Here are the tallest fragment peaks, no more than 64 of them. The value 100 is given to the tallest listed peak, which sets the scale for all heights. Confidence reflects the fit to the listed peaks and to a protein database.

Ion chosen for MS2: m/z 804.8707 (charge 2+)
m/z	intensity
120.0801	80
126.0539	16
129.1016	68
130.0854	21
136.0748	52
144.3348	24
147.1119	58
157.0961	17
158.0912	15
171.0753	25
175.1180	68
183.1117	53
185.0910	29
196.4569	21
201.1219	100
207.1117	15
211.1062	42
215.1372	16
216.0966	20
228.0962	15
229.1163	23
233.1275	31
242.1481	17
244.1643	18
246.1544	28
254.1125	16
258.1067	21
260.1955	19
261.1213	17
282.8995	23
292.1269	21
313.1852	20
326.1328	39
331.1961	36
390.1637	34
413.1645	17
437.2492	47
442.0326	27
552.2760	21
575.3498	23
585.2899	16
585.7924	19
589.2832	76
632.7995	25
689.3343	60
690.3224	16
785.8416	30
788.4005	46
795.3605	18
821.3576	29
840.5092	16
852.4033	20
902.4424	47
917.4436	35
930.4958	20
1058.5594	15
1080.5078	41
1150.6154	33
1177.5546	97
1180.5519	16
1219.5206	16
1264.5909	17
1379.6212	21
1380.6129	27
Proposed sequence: EVDSPYEVHDYVR isolated at M+1, 0.99
Elemental formula: C71H102N18O25
Calculated monoisotopic mass: 1606.7264 Da
Intensity explained: 50%
Bond coverage: 10 of 12
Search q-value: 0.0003
Species: Sparus aurata
Order taken from the database: E1-V2, Y11-V12
Fragment matches: 175.1180 = y1 | 437.2492 = y3 | 552.2760 = y4 | 689.3343 = y5 | 788.4005 = y6 | 917.4436 = y7 | 1080.5078 = y8 | 1177.5546 = y9 | 589.2832 = y9++ | 1264.5909 = y10 | 632.7995 = y10++ | 1379.6212 = y11 | 229.1163 = b2 | 158.0912 = y1-NH3 | 211.1062 = b2-H2O | 326.1328 = b3-H2O | 413.1645 = b4-H2O | 201.1219 = a2 | 795.3605 = parent-H2O++ | 157.0961 = internal SP-CO | 185.0910 = internal SP | 233.1275 = internal PY-CO | 261.1213 = internal PY | 390.1637 = internal PYE | 136.0748 = Y immonium | 1380.6129 = y11 13C

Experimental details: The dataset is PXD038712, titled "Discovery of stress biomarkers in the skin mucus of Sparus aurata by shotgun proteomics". Organism: Sparus aurata. Sample conditions: material: skin mucus; treatment: hypoxia. Proteins were digested with trypsin. Instrument | Q Exactive.